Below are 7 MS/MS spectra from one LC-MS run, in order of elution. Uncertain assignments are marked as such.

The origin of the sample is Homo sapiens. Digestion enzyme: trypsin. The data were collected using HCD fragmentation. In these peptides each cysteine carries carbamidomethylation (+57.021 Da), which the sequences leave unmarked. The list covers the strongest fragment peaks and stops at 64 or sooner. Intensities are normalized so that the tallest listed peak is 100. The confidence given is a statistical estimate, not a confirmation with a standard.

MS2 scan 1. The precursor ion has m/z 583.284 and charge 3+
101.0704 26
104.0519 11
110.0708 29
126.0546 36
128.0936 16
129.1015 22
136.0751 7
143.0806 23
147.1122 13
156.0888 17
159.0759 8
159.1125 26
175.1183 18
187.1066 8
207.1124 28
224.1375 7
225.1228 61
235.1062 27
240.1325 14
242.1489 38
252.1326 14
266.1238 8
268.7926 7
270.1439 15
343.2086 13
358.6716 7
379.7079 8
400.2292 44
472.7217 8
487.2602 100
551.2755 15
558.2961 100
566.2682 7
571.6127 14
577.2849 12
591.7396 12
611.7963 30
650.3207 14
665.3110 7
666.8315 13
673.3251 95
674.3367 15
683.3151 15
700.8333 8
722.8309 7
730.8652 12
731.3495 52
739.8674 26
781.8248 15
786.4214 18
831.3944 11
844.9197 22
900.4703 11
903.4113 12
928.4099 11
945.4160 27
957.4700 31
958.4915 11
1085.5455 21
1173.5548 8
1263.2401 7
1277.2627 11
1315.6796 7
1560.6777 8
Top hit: [Acetyl]-QVQQHQGNLDASGPAR, probability 0.99
Intensity explained: 56%
Fragment assignments: Q immonium 101.0704, H immonium 110.0708, a1 143.0806, internal AS 159.0759, y1 175.1183, a2 242.1489, b2-H2O 252.1326, internal QH 266.1238, b2 270.1439, y3 343.2086, y4 400.2292, b8-H2O^2 472.7217, y5 487.2602, y6 558.2961, precursor-H2O^3 577.2849, y12^2 611.7963, y13-H2O^2 666.8315, y7 673.3251, y14-NH3^2 731.3495, y14^2 739.8674, b8-NH3 945.4160, y10 957.4700, y11 1085.5455

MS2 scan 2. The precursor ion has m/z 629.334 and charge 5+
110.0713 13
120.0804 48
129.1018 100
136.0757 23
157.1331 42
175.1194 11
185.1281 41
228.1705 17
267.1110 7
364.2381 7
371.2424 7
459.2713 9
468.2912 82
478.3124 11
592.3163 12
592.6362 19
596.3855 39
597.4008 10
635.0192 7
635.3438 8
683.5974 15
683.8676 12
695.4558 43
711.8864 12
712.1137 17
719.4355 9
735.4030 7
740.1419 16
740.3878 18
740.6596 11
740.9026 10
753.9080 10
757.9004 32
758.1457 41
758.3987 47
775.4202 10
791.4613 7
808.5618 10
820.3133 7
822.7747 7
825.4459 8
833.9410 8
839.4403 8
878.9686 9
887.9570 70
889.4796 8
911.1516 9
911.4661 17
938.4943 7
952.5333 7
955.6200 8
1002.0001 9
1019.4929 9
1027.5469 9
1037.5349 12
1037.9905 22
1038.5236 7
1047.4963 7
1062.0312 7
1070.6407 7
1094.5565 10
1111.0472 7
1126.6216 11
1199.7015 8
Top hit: IAILHENFTTVKPEDAYEDFIVKPPVR selected as M+1, probability 0.45; IAILHEN[Deamidated]FTTVKPEDAYEDFIVKPPVR, probability 0.45
A deamidated peptide is hard to tell from a heavier isotope of the unmodified one.
Fragment assignments for the first candidate: H immonium 110.0713, F immonium 120.0804, Y immonium 136.0757, a2 157.1331, y1 175.1194, b2 185.1281, internal VK 228.1705, internal HE 267.1110, internal ILH 364.2381, y3 371.2424, y4 468.2912, y8^2 478.3124, y15^3 592.3163, y5 596.3855, y6 695.4558, y19^3 735.4030, y14^2 839.4403, y15^2 887.9570, b8 938.4943, y8 955.6200, y9 1070.6407, y10 1199.7015

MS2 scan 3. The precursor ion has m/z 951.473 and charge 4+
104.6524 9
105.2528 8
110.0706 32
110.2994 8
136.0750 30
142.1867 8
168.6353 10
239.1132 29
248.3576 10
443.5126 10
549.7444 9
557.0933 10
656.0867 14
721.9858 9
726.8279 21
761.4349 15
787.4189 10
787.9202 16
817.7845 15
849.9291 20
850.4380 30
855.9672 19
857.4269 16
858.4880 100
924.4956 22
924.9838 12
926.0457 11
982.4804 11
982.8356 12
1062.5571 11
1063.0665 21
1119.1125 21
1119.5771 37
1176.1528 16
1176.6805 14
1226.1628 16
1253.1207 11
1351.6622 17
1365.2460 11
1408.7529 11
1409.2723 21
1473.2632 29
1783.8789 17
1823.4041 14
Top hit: HTLDQYVESDYTLLYLHHGLTSDNKPSLSWLR selected as M+1, probability 0.90
Intensity explained: 58%
Fragment assignments: H immonium 110.0706, Y immonium 136.0750, b2 239.1132, b12^2 726.8279, y6 761.4349, y14^2 787.4189, y14^2 M+1 787.9202, y21^3 817.7845, y15^2 855.9672, b7 857.4269, y7 858.4880, y16^2 924.4956, y25^3 982.4804, y18^2 1062.5571, y18^2 M+1 1063.0665, y19^2 1119.1125, y21^2 1226.1628, b23^2 1351.6622, y24^2 1408.7529, y25^2 1473.2632

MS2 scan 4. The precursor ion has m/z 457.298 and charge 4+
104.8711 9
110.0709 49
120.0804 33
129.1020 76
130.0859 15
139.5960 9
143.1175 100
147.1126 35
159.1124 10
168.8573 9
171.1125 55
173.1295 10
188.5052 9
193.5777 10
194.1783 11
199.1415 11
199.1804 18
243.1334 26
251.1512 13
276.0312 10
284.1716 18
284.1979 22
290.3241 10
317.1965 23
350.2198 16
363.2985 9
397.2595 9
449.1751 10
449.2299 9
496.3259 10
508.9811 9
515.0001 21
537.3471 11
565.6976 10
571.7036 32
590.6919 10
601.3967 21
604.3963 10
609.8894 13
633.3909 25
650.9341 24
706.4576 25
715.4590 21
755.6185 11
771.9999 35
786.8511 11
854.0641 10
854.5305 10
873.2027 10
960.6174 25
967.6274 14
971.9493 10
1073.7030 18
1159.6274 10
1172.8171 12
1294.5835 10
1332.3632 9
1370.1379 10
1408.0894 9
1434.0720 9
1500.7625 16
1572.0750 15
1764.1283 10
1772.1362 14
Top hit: LGLLEVKLTLLHVLHK, probability 0.90
Intensity explained: 63%
Fragment assignments: H immonium 110.0709, y1-H2O 129.1020, y1-NH3 130.0859, a2 143.1175, y1 147.1126, b2 171.1125, internal LE 243.1334, internal LH 251.1512, y2 284.1716, b3 284.1979, y5^2 317.1965, internal LHV 350.2198, y3 397.2595, y4 496.3259, b14^3 515.0001, y9^2 537.3471, y15^3 571.7036, y10^2 601.3967, y5 633.3909, y11^2 650.9341, b13-H2O^2 706.4576, b13^2 715.4590, b14^2 771.9999, y8 960.6174, b9 967.6274, y9 1073.7030

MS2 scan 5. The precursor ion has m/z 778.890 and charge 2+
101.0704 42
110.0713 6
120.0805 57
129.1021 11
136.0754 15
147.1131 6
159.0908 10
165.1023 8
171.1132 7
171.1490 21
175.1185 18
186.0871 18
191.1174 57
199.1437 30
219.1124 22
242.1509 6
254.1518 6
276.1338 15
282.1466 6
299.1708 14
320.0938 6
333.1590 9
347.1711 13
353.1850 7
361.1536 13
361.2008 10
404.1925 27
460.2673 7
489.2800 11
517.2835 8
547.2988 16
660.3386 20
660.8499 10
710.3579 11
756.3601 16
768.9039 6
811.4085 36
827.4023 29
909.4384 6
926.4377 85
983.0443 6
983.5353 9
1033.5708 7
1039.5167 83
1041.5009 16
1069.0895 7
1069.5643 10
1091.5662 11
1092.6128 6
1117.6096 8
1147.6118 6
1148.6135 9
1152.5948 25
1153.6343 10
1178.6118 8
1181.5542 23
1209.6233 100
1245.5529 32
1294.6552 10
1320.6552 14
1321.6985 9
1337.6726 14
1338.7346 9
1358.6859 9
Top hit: AFQGLLDTYSVWR selected as M+1, probability 0.90
Intensity explained: 65%
Fragment assignments: Q immonium 101.0704, F immonium 120.0805, Y immonium 136.0754, W immonium 159.0908, internal GL 171.1132, y1 175.1185, internal QG 186.0871, a2 191.1174, b2 219.1124, internal FQ 276.1338, internal QGL 299.1708, b3 347.1711, y2 361.2008, b4 404.1925, y3 460.2673, a5 489.2800, b5 517.2835, y4 547.2988, y11-H2O^2 660.3386, y5 710.3579, y6 811.4085, y7 926.4377, y8 1039.5167, y9 1152.5948, y10 1209.6233, y11-NH3 1320.6552, y11 1337.6726

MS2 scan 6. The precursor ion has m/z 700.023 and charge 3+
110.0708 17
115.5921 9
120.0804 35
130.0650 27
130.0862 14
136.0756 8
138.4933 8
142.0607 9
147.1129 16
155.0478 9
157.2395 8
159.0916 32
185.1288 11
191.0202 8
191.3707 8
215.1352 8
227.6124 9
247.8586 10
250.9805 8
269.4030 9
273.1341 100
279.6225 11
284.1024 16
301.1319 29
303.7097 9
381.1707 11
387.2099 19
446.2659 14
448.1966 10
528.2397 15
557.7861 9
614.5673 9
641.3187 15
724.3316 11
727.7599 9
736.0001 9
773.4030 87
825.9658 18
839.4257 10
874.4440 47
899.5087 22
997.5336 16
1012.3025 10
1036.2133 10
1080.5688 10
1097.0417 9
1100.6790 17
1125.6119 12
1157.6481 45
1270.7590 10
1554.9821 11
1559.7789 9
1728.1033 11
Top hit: NWFWGHLGLITPTEEGLK, probability 0.90
Intensity explained: 55%
Fragment assignments: H immonium 110.0708, F immonium 120.0804, y1-NH3 130.0862, y1 147.1129, W immonium 159.0916, a2 273.1341, b2-NH3 284.1024, b2 301.1319, internal WGH 381.1707, y7^2 387.2099, y4 446.2659, b3 448.1966, internal FWGH 528.2397, y7 773.4030, y8 874.4440, y11 1157.6481

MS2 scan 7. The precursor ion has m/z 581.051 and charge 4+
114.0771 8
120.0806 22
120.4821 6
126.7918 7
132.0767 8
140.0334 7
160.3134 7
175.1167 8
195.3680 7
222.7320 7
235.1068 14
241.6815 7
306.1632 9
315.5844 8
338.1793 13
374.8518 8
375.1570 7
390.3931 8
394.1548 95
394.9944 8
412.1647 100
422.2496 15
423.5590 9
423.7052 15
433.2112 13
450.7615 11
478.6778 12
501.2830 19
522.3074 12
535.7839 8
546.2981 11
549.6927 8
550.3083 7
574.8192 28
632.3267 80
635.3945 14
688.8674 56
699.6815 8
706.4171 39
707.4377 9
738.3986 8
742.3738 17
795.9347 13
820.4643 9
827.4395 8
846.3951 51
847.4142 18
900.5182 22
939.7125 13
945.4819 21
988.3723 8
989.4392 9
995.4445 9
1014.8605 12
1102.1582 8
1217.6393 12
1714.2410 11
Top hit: [Acetyl]-KFDLGQDVIDFTGHALALYR, probability 0.99
Intensity explained: 48%
Fragment assignments: F immonium 120.0806, y1 175.1167, y2 338.1793, y7^2 422.2496, b7^2 423.7052, b3 433.2112, y8^2 450.7615, y9^2 501.2830, y4 522.3074, b4 546.2981, y10^2 574.8192, y11^2 632.3267, y5 635.3945, y12^2 688.8674, y6 706.4171, y13^2 738.3986, y14^2 795.9347, b7 846.3951, y8 900.5182, b8 945.4819